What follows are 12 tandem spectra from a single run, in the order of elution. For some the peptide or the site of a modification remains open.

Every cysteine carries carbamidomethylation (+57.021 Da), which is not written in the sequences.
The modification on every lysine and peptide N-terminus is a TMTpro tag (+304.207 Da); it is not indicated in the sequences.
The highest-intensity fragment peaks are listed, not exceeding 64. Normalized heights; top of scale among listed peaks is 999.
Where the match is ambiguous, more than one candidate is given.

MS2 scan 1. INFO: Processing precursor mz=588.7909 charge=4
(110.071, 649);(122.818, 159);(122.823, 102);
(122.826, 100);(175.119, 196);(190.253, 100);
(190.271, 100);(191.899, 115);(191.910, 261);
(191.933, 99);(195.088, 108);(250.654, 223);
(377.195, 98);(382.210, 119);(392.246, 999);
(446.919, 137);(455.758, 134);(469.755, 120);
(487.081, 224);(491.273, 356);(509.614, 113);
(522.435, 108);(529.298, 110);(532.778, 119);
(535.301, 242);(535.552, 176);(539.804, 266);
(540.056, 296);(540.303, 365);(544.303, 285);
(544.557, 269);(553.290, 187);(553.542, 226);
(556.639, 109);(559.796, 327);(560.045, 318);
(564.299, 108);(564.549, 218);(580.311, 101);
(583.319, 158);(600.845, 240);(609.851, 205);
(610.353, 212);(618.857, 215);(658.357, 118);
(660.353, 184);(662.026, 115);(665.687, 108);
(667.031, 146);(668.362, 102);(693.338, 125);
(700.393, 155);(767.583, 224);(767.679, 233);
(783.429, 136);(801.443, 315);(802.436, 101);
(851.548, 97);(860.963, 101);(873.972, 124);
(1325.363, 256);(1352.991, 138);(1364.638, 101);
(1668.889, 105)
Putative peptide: SPPGGTHGS[Phospho]LKTS[Phospho]AMR
ID confidence: 55%
Could also be: SPPGGTHGS[Phospho]LKT[Phospho]SAMR, 20%
The site of the modification is ambiguous.
Peak annotations under the best match: {"b1+": 392.246, "immonium H": 110.071, "b6+": 801.443, "parent-H3PO4++++ iso1": 564.549, "y1+": 175.119, "b5+": 700.393, "b6-H2O+": 783.429, "b7++": 469.755, "b9-H3PO4++": 532.778, "parent-H3PO4++++": 564.299, "y3+": 377.195}

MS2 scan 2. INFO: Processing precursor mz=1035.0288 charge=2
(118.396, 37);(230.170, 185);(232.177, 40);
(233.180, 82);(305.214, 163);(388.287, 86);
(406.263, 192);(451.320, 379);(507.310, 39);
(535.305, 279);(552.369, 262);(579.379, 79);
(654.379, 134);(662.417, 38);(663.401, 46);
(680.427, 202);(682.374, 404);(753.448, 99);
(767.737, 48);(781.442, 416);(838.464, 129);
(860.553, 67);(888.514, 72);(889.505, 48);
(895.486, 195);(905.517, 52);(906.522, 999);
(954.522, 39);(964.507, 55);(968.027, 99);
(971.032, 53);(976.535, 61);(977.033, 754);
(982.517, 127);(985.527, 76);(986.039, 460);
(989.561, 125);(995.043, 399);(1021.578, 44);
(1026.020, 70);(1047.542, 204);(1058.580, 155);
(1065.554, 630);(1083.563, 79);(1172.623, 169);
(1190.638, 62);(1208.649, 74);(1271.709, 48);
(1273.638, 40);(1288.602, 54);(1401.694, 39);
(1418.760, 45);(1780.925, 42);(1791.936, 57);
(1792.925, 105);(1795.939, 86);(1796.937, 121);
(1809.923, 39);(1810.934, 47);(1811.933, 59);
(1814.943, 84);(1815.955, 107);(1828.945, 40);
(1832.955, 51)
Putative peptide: TEFVGGST[Phospho]PEQTK
ID confidence: 99%
Could also be: none found
Explained intensity: 59% | Source protein: Autophagy-related protein 2 homolog B (Atg2b, Q80XK6) | Order not shown by the fragments: P9-E10
Peak annotations: {"y5+": 906.522, "b8-H3PO4+": 1065.554, "parent-H3PO4++": 986.039, "b4+": 781.442, "b3+": 682.374, "y1+": 451.320, "b2+": 535.305, "y2+": 552.369, "y3+": 680.427, "b6+": 895.486, "b1+": 406.263, "whole tag": 305.214, "a3+": 654.379, "b5+": 838.464, "b7+": 982.517, "y6-H3PO4+": 989.561, "a4+": 753.448, "y5-H2O+": 888.514, "parent-H2O++": 1026.020, "y9-H3PO4+": 1190.638, "b7-H2O+": 964.507, "y9+": 1288.602, "y3-NH3+": 663.401, "a7+": 954.522, "a2+": 507.310, "y3-H2O+": 662.417}

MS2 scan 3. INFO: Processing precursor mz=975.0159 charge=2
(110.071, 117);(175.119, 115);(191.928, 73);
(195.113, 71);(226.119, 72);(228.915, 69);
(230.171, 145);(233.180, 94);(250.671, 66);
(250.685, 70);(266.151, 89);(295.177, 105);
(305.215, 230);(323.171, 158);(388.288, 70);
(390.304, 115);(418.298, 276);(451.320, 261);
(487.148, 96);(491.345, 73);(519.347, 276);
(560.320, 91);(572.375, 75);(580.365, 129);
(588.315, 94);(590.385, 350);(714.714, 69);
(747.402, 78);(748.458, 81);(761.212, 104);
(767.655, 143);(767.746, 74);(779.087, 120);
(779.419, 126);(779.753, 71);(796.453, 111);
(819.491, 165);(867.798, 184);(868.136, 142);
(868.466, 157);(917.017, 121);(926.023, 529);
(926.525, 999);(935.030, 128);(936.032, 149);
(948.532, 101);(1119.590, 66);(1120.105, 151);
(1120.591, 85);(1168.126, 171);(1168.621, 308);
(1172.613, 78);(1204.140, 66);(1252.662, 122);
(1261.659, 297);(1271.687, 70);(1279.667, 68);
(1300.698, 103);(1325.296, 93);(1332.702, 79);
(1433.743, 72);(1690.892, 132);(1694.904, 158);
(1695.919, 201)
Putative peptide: LTAPSEEAS[Phospho]VEK
ID confidence: 99%
Could also be: none found
Explained intensity: 45% | Order not shown by the fragments: P4-V10
Peak annotations: {"parent-H3PO4++ iso1": 926.525, "parent-H3PO4++": 926.023, "b3+": 590.385, "y9-H3PO4+": 1261.659, "b1+": 418.298, "b2+": 519.347, "y1+": 451.320, "whole tag": 305.215, "y5-H3PO4+": 819.491, "y2+": 580.365, "a1+": 390.304, "y6-H3PO4+": 948.532, "y4-H3PO4+": 748.458, "y10-H3PO4+": 1332.702, "b9-H3PO4+": 1172.613, "b3-H2O+": 572.375, "y11-H3PO4+": 1433.743, "b10-H3PO4+": 1271.687}

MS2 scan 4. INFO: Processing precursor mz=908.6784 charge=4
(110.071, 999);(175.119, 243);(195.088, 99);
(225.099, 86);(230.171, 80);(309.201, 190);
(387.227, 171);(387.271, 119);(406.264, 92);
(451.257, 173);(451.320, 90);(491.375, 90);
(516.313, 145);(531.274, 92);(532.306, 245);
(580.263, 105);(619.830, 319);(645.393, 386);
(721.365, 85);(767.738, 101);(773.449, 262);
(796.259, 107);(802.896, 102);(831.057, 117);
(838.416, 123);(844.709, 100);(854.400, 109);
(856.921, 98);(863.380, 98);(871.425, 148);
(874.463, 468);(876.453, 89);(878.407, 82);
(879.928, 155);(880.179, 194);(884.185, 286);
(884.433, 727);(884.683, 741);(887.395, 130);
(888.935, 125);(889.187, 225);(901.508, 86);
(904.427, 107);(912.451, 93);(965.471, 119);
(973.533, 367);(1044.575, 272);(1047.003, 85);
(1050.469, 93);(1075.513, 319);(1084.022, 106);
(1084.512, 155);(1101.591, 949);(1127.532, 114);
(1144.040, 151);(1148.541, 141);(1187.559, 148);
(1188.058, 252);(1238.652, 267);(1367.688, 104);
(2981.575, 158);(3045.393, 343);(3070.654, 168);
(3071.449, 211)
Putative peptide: TGS[Phospho]IQQCVSHGYAFSQEEHGAVTQEEIVR
ID confidence: 95%
Could also be: none found
Explained intensity: 74% | Source protein: Phospholipid-transporting ATPase IB (Atp8a2, P98200) | Order not shown by the fragments: G2-Q5, C7-V8, F14-E17, T23-E25, I27-V28
Peak annotations: {"immonium H": 110.071, "y10+": 1101.591, "parent-H3PO4++++ iso2": 884.683, "parent-H3PO4++++ iso1": 884.433, "y7+": 874.463, "b4-H3PO4+": 645.393, "y8+": 973.533, "y19++": 1075.513, "y11++": 619.830, "parent-H3PO4++++": 884.185, "y9+": 1044.575, "y11+": 1238.652, "b5-H3PO4+": 773.449, "y21++ iso1": 1188.058, "b3-H3PO4+": 532.306, "y1+": 175.119, "y27-H3PO4+": 3071.449, "y20++": 1144.040, "y21++": 1187.559, "b5+": 871.425, "y4+": 516.313, "b18-H3PO4++": 1148.541, "b13++": 887.395, "b13-H3PO4++": 838.416, "y3+": 387.271, "y17++": 965.471, "b5-NH3+": 854.400, "parent-NH3++++": 904.427, "b17-H3PO4++": 1084.022, "y12+": 1367.688, "b12-H3PO4++": 802.896, "int. HG": 195.088, "b20+++": 863.380, "b1+": 406.264, "int. SH": 225.099, "b6-H3PO4+": 901.508, "y18++": 1047.003, "b11-H3PO4++": 721.365, "y23+++": 878.407}

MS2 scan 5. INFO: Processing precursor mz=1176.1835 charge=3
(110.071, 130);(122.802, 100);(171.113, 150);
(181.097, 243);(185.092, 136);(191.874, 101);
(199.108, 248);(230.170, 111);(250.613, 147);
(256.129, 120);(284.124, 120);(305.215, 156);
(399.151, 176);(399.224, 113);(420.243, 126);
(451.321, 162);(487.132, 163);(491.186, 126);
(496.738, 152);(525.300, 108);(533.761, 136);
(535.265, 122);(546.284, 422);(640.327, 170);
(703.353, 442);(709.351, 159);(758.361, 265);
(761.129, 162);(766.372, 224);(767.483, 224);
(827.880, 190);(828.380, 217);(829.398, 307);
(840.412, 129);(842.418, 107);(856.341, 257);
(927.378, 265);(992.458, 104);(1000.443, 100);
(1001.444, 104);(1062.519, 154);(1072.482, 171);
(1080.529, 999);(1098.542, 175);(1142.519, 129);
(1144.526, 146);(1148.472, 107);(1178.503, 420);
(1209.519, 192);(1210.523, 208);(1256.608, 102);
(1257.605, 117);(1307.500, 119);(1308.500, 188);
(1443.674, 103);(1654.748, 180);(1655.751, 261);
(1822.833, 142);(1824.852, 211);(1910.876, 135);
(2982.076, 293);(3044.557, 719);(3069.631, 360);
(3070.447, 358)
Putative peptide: GYDS[Phospho]GPEGCPTISPAPDADLAACHPASWSR
ID confidence: 90%
Could also be: none found
Explained intensity: 21% | Source protein: Proline rich 36 (Prr36, E9PV26) | Order not shown by the fragments: G1-Y2, S4-C9, P10-L20, P25-A26, S27-R30
Peak annotations: {"y6+": 703.353, "b5-H3PO4+": 766.372, "b9-H3PO4+ iso1": 1210.523, "b9-H3PO4+": 1209.519, "b9+ iso1": 1308.500, "b3+": 640.327, "b4-H3PO4+": 709.351, "whole tag": 305.215, "immonium H": 110.071, "y10+": 1142.519, "y7+": 840.412, "y4+": 535.265, "b9+": 1307.500, "b2+": 525.300, "b7-H3PO4+": 992.458, "y8+ iso1": 1001.444, "y8+": 1000.443}

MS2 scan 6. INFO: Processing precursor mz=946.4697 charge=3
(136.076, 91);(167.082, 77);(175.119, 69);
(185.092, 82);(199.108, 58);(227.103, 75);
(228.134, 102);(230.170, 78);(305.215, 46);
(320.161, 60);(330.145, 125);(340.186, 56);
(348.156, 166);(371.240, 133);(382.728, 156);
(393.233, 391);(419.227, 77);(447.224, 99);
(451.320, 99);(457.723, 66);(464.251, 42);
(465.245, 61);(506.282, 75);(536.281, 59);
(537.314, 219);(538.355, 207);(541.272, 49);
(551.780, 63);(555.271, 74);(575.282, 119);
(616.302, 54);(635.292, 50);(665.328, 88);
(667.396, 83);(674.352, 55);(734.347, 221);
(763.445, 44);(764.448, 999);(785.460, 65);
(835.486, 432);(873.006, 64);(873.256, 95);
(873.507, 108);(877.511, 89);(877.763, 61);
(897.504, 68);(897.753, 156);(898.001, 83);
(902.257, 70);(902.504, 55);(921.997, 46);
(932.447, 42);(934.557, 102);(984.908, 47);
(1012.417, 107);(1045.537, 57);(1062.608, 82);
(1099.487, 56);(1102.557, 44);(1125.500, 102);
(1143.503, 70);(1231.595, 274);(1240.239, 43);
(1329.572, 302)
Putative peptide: CAES[Phospho]PTLGEPSYVQVAPESK
ID confidence: 99%
Could also be: none found
Explained intensity: 63% | Source protein: Frmpd3 (Frmpd3, A0A3G0YW97) | Order not shown by the fragments: S4-L7, G8-E9, P10-V13
Peak annotations: {"y4+": 764.448, "y5+": 835.486, "b9+": 1329.572, "b9-H3PO4+": 1231.595, "b4-H3PO4+": 734.347, "y2+": 538.355, "int. PSY": 348.156, "y4++": 382.728, "int. PSY-H2O": 330.145, "int. PSYVQ": 575.282, "b6-H2O+": 1012.417, "y6+": 934.557, "b7-H2O+": 1125.500, "int. VQ": 228.134, "y1+": 451.320, "int. PSYV": 447.224, "immonium Y": 136.076, "b3+": 665.328, "y3+": 667.396, "int. PS": 185.092, "y7+": 1062.608, "int. PS-H2O": 167.082, "int. EP": 227.103, "b7+": 1143.503, "b1+": 465.245, "b2+": 536.281, "int. PT": 199.108, "b7-H3PO4+": 1045.537, "int. PSYVQV": 674.352, "whole tag": 305.215, "b8-H3PO4+": 1102.557, "b6-H3PO4+": 932.447}

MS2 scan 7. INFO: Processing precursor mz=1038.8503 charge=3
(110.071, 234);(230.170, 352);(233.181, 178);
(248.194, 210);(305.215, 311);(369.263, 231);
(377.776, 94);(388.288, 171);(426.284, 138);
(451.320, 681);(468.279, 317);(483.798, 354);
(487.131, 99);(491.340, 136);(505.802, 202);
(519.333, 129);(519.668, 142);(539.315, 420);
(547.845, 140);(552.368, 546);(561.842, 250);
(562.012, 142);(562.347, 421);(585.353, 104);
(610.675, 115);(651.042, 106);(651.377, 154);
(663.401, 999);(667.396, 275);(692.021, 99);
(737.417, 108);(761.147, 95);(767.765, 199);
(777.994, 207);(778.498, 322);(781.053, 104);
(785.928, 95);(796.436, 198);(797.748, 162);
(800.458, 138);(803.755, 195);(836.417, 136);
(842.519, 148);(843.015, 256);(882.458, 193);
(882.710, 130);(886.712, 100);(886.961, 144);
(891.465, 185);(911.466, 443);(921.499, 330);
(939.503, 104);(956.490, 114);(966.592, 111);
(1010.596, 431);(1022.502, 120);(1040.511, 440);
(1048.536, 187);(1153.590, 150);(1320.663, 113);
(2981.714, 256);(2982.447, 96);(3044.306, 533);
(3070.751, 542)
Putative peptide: YAPTTT[Phospho]PSPEDGFEVQPLHPDK
ID confidence: 50%
Could also be: YAPTT[Phospho]TPSPEDGFEVQPLHPDK, 20%; YAPTTTPS[Phospho]PEDGFEVQPLHPDK, 15%
The site of the modification is ambiguous.
Source protein: Sodium- and chloride-dependent glycine transporter 1 (Slc6a9, P28571)
Peak annotations under the best match: {"y3+": 663.401, "y1+": 451.320, "y6+": 1010.596, "b2+": 539.315, "b6-H3PO4+": 921.499, "b1+": 468.279, "whole tag": 305.215, "immonium H": 110.071, "y6++": 505.802, "y16++": 1048.536, "y4+": 800.458, "y14++": 956.490, "b4+": 737.417, "y11++": 785.928}

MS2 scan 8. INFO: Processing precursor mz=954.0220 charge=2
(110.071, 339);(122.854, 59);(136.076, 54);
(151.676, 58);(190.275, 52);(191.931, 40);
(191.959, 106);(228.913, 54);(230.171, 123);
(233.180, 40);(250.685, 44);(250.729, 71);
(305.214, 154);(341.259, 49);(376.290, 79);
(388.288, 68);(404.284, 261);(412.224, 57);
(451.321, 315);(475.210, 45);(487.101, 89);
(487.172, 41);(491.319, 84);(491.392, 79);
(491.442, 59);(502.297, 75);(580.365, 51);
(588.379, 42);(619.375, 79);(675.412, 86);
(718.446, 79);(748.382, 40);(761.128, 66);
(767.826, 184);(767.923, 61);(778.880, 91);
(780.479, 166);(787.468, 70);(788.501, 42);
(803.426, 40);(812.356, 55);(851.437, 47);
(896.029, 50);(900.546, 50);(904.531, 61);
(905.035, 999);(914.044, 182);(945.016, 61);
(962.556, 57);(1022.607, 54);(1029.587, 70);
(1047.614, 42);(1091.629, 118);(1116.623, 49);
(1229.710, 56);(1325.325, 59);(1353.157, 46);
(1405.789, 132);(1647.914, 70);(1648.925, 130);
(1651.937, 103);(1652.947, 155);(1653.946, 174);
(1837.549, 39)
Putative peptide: VSQVS[Phospho]LESLEK
ID confidence: 99%
Could also be: none found
Explained intensity: 45% | Source protein: Nestin (Nes, Q6P5H2) | Order not shown by the fragments: L6-E7, S8-L9
Peak annotations: {"parent-H3PO4++": 905.035, "y1+": 451.321, "b1+": 404.284, "y4+": 780.479, "whole tag": 305.214, "y10-H3PO4+": 1405.789, "y7-H3PO4+": 1091.629, "b2+": 491.319, "a1+": 376.290, "b3+": 619.375, "b4+": 718.446, "b7-H3PO4+": 1029.587, "b5-H3PO4+": 787.468, "parent-H2O++": 945.016, "b9-H3PO4+": 1229.710, "y6+": 1022.607, "y2+": 580.365, "b6-H3PO4+": 900.546, "b8-H3PO4+": 1116.623}

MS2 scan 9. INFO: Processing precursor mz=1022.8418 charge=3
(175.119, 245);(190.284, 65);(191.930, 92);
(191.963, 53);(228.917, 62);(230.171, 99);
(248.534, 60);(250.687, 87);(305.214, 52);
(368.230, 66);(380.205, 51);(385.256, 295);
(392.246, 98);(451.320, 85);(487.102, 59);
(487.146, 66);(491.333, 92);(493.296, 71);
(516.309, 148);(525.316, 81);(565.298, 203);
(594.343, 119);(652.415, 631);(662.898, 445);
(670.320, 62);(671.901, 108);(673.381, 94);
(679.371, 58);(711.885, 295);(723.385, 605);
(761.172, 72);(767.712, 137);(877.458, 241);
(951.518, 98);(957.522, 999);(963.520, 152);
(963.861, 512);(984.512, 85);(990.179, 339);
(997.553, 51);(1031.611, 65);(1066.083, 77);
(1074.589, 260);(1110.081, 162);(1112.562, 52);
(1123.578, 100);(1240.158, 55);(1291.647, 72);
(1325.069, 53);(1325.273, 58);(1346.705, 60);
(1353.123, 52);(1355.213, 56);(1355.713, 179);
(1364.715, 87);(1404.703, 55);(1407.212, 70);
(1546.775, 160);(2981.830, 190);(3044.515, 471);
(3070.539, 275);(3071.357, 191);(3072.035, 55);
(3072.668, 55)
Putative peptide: STTEPGPPGYSVS[Phospho]PPVPGRS[Phospho]PGLPIR
ID confidence: 85%
Could also be: STTEPGPPGYS[Phospho]VSPPVPGRS[Phospho]PGLPIR, 5%
The site of the modification is ambiguous.
Explained intensity: 42% | Source protein: Hepatic and glial cell adhesion molecule (Hepacam, Q640R3) | Order not shown by the fragments: P5-G6, P7-Y10, S11-S13, P14-V16, P17-S20, P21-L23, P24-I25
Peak annotations under the best match: {"y6+": 652.415, "b4+": 723.385, "y13-H3PO4++": 662.898, "parent-H3PO4+++": 990.179, "y13++": 711.885, "y3+": 385.256, "y1+": 175.119, "b6+": 877.458, "y10++": 565.298, "b13-H3PO4+": 1546.775, "y10-H3PO4++": 516.309, "b3+": 594.343, "y22-H3PO4++": 1123.578, "b1+": 392.246, "b10+": 1291.647, "b2+": 493.296, "y3-NH3+": 368.230, "y10-H3PO4+": 1031.611, "whole tag": 305.214, "y10-NH3+": 1112.562}

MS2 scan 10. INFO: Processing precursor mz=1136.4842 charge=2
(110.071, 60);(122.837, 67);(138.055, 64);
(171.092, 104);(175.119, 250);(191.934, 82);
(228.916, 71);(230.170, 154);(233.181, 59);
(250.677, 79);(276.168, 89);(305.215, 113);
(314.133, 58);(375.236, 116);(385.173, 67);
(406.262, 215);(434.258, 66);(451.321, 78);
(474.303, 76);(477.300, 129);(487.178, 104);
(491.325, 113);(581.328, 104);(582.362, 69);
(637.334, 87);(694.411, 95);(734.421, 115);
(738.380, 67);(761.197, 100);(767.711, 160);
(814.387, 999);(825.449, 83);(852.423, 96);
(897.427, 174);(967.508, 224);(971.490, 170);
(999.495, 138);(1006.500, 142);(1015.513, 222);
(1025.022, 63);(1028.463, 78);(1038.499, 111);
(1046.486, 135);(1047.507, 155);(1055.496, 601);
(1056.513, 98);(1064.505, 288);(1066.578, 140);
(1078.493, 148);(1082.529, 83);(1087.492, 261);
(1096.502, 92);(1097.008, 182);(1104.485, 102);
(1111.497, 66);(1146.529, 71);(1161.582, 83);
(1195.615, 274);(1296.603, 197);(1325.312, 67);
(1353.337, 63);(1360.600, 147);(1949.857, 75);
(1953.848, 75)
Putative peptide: TACTNFM[Oxidation]MT[Phospho]PY[Phospho]VVTR
ID confidence: 99%
Could also be: none found
Explained intensity: 39% | Source protein: Mitogen-activated protein kinase 9 (Mapk9, Q9WTU6) | Order not shown by the fragments: M8-T9, P10-Y11
Peak annotations: {"y6+": 814.387, "parent-H3PO4++": 1087.492, "y1+": 175.119, "b1+": 406.262, "y7-H3PO4+": 897.427, "a6+": 971.490, "b9-H3PO4+": 1360.600, "b6+": 999.495, "b2+": 477.300, "y3+": 375.236, "whole tag": 305.215, "parent-CH4SO++": 1104.485, "b5+": 852.423, "y2+": 276.168, "b3+": 637.334, "b7-CH4SO+": 1082.529, "y8-H3PO4+": 1028.463, "y4+": 474.303, "b7+": 1146.529, "b4+": 738.380}

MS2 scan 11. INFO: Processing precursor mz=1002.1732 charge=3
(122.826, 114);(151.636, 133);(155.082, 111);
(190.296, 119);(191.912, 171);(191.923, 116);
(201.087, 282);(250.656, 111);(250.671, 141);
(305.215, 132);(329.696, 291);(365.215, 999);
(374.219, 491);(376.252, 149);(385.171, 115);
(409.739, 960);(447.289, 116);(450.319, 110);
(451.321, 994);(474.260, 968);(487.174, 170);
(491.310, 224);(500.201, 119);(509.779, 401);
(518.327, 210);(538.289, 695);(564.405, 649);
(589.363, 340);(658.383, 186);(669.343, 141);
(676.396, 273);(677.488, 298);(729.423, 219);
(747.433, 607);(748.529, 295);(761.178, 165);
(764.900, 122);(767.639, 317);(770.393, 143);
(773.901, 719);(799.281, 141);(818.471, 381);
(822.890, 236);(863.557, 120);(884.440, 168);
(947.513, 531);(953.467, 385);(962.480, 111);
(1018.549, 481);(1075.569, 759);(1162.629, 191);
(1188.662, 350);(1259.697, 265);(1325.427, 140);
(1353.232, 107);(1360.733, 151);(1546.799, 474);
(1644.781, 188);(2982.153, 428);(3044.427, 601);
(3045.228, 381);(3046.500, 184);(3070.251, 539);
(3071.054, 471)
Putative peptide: AAAASAAEAGIATPGTEDS[Phospho]DDALLK
ID confidence: 95%
Could also be: none found
Explained intensity: 48% | Source protein: 26S proteasome non-ATPase regulatory subunit 4 (Psmd4, O35226) | Order not shown by the fragments: P14-D20
Peak annotations: {"y1+": 451.321, "b10+": 1075.569, "y12-H3PO4++": 773.901, "y2+": 564.405, "b6+": 747.433, "b8+": 947.513, "b9+": 1018.549, "y12-H3PO4+": 1546.799, "b7+": 818.471, "b11+": 1188.662, "b4+": 589.363, "y3+": 677.488, "y4+": 748.529, "int. AE": 201.087, "b5+": 676.396, "b12+": 1259.697, "y12++": 822.890, "b6-H2O+": 729.423, "b3+": 518.327, "y8-H3PO4+": 1162.629, "y12+": 1644.781, "b5-H2O+": 658.383, "b13+": 1360.733, "b1+": 376.252, "whole tag": 305.215, "y5+": 863.557, "int. PGTED": 500.201, "b2+": 447.289, "int. PGTE": 385.171, "int. PG": 155.082}

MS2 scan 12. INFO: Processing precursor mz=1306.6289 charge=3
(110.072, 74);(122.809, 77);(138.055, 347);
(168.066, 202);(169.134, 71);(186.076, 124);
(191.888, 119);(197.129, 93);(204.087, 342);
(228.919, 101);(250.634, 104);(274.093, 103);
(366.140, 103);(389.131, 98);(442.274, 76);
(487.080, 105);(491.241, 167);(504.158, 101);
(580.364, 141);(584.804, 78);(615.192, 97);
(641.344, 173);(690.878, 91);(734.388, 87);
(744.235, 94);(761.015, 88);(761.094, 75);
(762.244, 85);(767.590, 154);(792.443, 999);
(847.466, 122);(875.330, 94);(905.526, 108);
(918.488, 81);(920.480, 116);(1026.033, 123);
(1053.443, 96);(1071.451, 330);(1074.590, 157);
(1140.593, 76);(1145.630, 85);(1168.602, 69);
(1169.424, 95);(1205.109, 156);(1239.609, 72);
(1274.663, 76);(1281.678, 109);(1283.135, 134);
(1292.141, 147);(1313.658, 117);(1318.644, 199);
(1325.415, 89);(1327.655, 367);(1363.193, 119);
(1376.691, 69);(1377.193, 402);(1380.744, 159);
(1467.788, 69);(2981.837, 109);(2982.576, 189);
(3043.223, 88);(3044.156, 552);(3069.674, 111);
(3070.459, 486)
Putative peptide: HYELAGVAEGWEEGTEAS[Phospho]PSTVQEAIPDKE
ID confidence: 55%
Could also be: HYELAGVAEGWEEGTEASPS[Phospho]TVQEAIPDKE, 15%; HYELAGVAEGWEEGT[Phospho]EASPSTVQEAIPDKE, 10%; HYELAGVAEGWEEGTEASPST[Phospho]VQEAIPDKE, 5%
The site of the modification is ambiguous.
Source protein: Huntingtin-interacting protein 1 (Hip1, Q8VD75)
Peak annotations under the best match: {"y4+": 792.443, "b7+": 1074.590, "y2+": 580.364, "b4+": 847.466, "y5+": 905.526, "b8+": 1145.630, "b1+": 442.274, "b9+": 1274.663, "immonium H": 110.072}

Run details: The biological source of the sample is Mus musculus. Whole brains snap-frozen, trypsin-digested, fractionated by solid-phase extraction; phosphopeptides enriched by site-specific antibody immunoaffinity (protein A beads); LC-MS/MS on Orbitrap Fusion. Proteolysis: trypsin. Note that the data were acquired on Orbitrap Fusion with HCD fragmentation.